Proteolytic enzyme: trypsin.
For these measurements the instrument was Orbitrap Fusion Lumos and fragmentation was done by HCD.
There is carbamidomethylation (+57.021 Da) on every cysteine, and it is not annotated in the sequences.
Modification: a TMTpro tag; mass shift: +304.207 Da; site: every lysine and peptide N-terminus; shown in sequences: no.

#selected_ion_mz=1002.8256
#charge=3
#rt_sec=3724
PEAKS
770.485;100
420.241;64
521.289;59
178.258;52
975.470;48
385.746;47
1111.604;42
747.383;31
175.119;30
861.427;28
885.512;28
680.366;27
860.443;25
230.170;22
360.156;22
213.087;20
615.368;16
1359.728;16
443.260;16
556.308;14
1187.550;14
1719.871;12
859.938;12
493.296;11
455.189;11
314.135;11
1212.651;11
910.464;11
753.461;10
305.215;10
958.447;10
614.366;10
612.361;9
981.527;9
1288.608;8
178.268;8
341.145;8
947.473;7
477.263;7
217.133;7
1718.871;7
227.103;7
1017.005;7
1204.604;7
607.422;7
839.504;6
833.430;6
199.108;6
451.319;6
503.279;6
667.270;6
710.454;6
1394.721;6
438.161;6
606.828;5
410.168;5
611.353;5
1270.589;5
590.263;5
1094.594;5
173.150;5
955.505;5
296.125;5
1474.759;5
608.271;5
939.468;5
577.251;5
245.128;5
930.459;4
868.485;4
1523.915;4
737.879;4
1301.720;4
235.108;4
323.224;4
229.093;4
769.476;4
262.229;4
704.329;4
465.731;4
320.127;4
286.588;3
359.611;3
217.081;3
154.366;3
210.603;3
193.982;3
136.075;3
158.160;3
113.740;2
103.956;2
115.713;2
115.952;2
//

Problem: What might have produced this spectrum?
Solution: DTPENNPDTPFDFTPEN[Deamidated]YKR
Certainty: almost certain, 99%
Runners-up: -

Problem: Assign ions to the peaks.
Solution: 136.075 = immonium Y, 175.119 = y1, 199.108 = int(TP), 213.087 = int(PD), 217.081 = int(DT), 217.133 = int(PF-28), 227.103 = int(PE), 229.093 = int(NN), 245.128 = int(PF), 296.125 = int(PDT-18), 305.215 = intact tag, 314.135 = int(PDT), 341.145 = int(PEN), 360.156 = int(PFD), 385.746 = y3^2, 410.168 = int(FDF), 420.241 = b1, 443.260 = y4^2, 455.189 = int(PENN), 493.296 = a2, 503.279 = b2-18, 521.289 = b2, 556.308 = y6^2, 606.828 = y7^2, 607.422 = y2, 608.271 = int(PFDFT), 667.270 = int(PENNPD), 680.366 = y8^2, 737.879 = y9^2, 747.383 = b4, 753.461 = y3-17, 770.485 = y3, 833.430 = a5, 859.938 = y11^2, 861.427 = b5, 868.485 = y4-17, 885.512 = y4, 910.464 = y12^2, 947.473 = a6, 958.447 = b6-17, 975.470 = b6, 1111.604 = y6, 1187.550 = b8, 1212.651 = y7, 1270.589 = b9-18, 1288.608 = b9, 1359.728 = y8, 1474.759 = y9, 1718.871 = y11, 1719.871 = y11+i

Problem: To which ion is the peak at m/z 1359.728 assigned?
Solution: At m/z 1359.728: y8, corresponding to the last 8 residues (FTPENYKR), charge 1+.